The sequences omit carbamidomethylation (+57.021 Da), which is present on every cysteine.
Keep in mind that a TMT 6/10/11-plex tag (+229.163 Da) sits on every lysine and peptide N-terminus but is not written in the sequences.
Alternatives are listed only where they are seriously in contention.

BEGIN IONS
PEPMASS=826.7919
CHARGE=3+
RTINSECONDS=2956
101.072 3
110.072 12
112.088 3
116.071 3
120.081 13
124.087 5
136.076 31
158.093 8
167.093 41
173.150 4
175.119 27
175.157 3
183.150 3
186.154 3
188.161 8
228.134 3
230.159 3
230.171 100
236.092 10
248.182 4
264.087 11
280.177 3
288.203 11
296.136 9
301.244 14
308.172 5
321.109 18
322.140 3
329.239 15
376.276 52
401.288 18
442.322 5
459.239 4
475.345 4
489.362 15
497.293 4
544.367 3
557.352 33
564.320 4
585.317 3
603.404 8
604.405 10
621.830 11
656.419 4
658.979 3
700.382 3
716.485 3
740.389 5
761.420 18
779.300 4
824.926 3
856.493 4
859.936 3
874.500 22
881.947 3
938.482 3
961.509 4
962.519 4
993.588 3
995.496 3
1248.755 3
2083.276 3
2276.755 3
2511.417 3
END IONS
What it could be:
  VIDVAERDDSGVYNINLK | very strong
Precursor error: +0.3 ppm; Intensity explained: 50%; Species: Mus musculus; Observed mass: 2477.354 Da; Termini: one end was not made by the enzyme
Fragment assignments: 112.088 immonium R-17 | 136.076 immonium Y | 230.171 tag ion | 301.244 a1 | 329.239 b1 | 376.276 y1 | 442.322 b2 | 489.362 y2 | 497.293 y6^2 | 557.352 b3 | 564.320 b8^2 | 603.404 y3 | 621.830 b9^2 | 656.419 b4 | 716.485 y4 | 824.926 b13^2 | 856.493 b6 | 881.947 b14^2 | 938.482 b15^2 | 961.509 y15^2 | 993.588 y6 | 995.496 b16^2

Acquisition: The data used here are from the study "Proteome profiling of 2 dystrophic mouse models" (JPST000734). Taxon: Mus musculus. Sample details: strain: C57BL/6 background; material: tibialis anterior muscle; health: mixed: healthy and Duchenne muscular dystrophy models; time: 80 weeks of age; multiplexed genotypes: wild type, mdx, mdx52 (3 mice each); fraction: IEF fraction 28. Cleavage enzyme: trypsin. Measured on Q Exactive (HCD).